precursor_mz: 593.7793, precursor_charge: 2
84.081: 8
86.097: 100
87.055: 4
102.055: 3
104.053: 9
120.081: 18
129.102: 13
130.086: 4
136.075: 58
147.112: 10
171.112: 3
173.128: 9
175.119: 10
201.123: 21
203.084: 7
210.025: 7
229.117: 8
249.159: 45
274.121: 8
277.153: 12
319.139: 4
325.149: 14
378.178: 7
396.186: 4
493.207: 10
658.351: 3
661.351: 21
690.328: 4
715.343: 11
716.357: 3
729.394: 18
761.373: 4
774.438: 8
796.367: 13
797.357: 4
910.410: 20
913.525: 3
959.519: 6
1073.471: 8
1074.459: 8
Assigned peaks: imm(K-NH3) = 84.081, imm(L/I) = 86.097, imm(N) = 87.055, imm(F) = 120.081, y1-H2O+ = 129.102, y1-NH3+ = 130.086, imm(Y) = 136.075, y1+ = 147.112, y2-NH3+ = 201.123, a2+ = 249.159, b2+ = 277.153, int(NGF) = 319.139, y3+ = 378.178, y4+ = 493.207, y7+ = 796.367, y8+ = 910.410, y9+ = 1073.471
Candidate peptides:
* IYNGFVDC[+57.0215]AK 99%
Modified residues: carbamidomethylation on C8 | Formula: C53H79N13O16S | Error: -4.0 ppm | Backbone bonds with an ion: 6 of 9 | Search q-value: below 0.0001 | Protein match: Mitochondrial carrier protein (THAPSDRAFT_21069, B8BSF4) | Neutral mass: 1185.544 Da | Stretches of unproven order: G4-V6, C8-A9

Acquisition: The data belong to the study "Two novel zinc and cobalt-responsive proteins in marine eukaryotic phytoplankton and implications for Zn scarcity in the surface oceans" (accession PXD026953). The study asks how marine diatoms respond at the proteome level to scarce zinc and cobalt, and identifies two Zn/Co responsive proteins (ZCRP-A and ZCRP-B). In this dataset, Thalassiosira pseudonana cultures grown with added zinc (no cobalt) or with a range of added cobalt (no zinc) were analysed by label-free global proteomics. Experimental condition: organism: Thalassiosira pseudonana; strain: CCMP1335; material: whole cells; treatment: zinc added (no cobalt); time: log phase; medium: EDTA-buffered trace metal seawater medium. Digest: trypsin. Data acquired on Q Exactive.